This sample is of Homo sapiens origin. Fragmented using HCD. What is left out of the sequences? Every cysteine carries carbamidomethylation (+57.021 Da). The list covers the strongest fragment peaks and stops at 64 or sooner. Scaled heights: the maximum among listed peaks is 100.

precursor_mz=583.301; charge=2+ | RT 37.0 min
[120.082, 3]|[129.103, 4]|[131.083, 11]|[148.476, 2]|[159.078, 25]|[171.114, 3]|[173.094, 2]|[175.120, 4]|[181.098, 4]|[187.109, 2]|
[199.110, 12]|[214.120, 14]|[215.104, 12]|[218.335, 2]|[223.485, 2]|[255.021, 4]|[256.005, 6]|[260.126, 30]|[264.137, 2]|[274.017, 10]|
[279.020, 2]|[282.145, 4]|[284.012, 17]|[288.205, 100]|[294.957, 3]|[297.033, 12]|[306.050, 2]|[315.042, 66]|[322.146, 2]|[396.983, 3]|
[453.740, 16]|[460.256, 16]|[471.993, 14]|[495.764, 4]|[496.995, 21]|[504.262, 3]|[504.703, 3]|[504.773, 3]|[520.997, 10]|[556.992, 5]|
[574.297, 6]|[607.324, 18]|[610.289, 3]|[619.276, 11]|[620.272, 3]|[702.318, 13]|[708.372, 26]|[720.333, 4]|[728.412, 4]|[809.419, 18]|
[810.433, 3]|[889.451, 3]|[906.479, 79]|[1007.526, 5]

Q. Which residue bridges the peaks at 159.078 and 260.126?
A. Taking the difference yields 101.048, in agreement with threonine (T), residue mass 101.048.

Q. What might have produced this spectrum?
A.
- SATPTTFGDLR, very high

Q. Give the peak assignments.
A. 120.08 F immonium, 131.08 a2, 159.08 b2, 171.11 internal TP-28, 173.09 internal AT, 175.12 y1, 181.10 internal TP-18, 199.11 internal TP, 260.13 b3, 288.21 y2, 453.74 y8^2, 460.26 y4, 504.26 y9^2, 574.30 precursor-18^2, 607.32 y5, 619.28 internal PTTFGD, 708.37 y6, 809.42 y7, 889.45 y8-17, 906.48 y8, 1007.53 y9

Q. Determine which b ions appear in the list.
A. b2 and b3.

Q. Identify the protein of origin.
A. F-box/WD repeat-containing protein 7 (FBXW7, Q969H0), residues 203 to 213.

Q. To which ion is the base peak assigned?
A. m/z 288.205, ion y2, the last 2 residues (LR), charge 1+.

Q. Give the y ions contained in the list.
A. y1, y2, y4, y5, y6, y7, y8 and y9.